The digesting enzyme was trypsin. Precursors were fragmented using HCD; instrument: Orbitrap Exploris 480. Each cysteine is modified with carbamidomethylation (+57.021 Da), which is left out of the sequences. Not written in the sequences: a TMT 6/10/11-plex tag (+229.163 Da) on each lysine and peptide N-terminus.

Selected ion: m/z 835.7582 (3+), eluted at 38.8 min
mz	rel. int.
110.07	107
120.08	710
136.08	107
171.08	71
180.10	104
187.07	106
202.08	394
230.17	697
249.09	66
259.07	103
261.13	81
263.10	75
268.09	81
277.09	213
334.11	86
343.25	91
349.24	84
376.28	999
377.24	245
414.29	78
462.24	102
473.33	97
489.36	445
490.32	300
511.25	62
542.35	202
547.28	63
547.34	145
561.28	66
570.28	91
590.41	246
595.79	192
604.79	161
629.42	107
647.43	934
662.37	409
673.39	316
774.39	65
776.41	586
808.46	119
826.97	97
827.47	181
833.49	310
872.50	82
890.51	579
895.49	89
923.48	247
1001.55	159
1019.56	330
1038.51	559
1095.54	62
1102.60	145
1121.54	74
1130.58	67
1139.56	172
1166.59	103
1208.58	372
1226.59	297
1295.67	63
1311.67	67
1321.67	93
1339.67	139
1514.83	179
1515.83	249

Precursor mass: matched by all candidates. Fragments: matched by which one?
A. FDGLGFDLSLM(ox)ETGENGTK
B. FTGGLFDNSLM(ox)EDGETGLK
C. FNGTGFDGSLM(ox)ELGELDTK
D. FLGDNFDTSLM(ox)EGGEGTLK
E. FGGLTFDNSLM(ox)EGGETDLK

D, FLGDNFDTSLM(ox)EGGEGTLK. Matched b and y ions per candidate: 3 for A, 5 for B, 2 for C, 17 for D and 3 for E.

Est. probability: 0.99
Annotation:
imm(F)	120.08
EG internal	187.07
intact tag	230.17
M(ox)E-CO internal	249.09
M(ox)E-H2O internal	259.07
LM(ox) internal	261.13
FD internal	263.10
M(ox)E internal	277.09
M(ox)EG internal	334.11
a1	349.24
y1	376.28
b1	377.24
y2	489.36
b2	490.32
b3	547.34
y3	590.41
y4-H2O	629.42
y4	647.43
b4	662.37
y6	833.49
y7-H2O	872.50
y7	890.51
a6	895.49
b6	923.48
y8-H2O	1001.55
y8	1019.56
b7	1038.51
y9-CH4SO	1102.60
b8-H2O	1121.54
b8	1139.56
y9	1166.59
b9-H2O	1208.58
b9	1226.59
a10	1311.67
b10-H2O	1321.67
b10	1339.67